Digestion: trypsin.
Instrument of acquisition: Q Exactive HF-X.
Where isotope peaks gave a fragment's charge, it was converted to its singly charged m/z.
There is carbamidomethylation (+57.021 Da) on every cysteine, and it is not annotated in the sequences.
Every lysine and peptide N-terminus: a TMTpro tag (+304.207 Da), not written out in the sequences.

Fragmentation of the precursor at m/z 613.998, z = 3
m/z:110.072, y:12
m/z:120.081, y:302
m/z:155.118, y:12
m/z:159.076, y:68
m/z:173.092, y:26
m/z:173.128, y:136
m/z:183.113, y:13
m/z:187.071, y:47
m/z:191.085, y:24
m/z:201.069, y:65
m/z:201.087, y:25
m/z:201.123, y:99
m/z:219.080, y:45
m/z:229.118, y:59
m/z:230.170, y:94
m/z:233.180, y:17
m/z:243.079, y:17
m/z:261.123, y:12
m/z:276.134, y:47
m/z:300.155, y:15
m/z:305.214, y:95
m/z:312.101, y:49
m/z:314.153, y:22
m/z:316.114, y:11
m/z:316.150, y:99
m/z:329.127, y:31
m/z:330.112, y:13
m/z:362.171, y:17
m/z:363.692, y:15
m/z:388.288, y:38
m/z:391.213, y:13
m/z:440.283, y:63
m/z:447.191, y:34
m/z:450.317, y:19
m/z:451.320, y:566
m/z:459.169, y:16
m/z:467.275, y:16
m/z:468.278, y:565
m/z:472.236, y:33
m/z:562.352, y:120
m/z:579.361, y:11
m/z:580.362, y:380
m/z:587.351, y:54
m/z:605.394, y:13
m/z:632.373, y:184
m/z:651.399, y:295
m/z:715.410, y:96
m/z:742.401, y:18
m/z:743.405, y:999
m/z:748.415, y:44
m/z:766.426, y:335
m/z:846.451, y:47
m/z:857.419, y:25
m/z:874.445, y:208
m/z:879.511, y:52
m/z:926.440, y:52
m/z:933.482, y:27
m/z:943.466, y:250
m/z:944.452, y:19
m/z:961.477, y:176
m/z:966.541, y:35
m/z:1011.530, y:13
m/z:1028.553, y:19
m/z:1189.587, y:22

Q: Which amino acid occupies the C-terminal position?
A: Residue: lysine (K).

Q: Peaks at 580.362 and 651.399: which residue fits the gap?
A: The step is 71.037; alanine (A) has residue mass 71.037 and matches it.

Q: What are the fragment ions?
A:
120.081: immonium F
159.076: int DA-CO
173.092: int AE-CO
173.128: int SL-CO
183.113: int SL-H2O
187.071: int DA
191.085: int MS-CO
201.069: int MS-H2O
201.087: int AE
201.123: int SL
219.080: int MS
229.118: int LD
276.134: int FQ
300.155: int LDA
305.214: whole tag
316.114: int DAE
316.150: int SLD
440.283: a1
447.191: int MSLD
451.320: y1
468.278: b1
562.352: y2-H2O
580.362: y2
587.351: a2
651.399: y3
715.410: a3
743.405: b3
748.415: y4-H2O
766.426: y4
846.451: a4
857.419: b4-NH3
874.445: b4
879.511: y5
933.482: a5
943.466: b5-H2O
944.452: b5-NH3
961.477: b5
966.541: y6
1189.587: b7

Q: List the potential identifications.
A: YFQMSLDAEK
Probability: 99%

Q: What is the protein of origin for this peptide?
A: Laminin subunit beta-1 isoform X1 (LAMB1, A0A9F2N2G9), residues 1323 to 1332.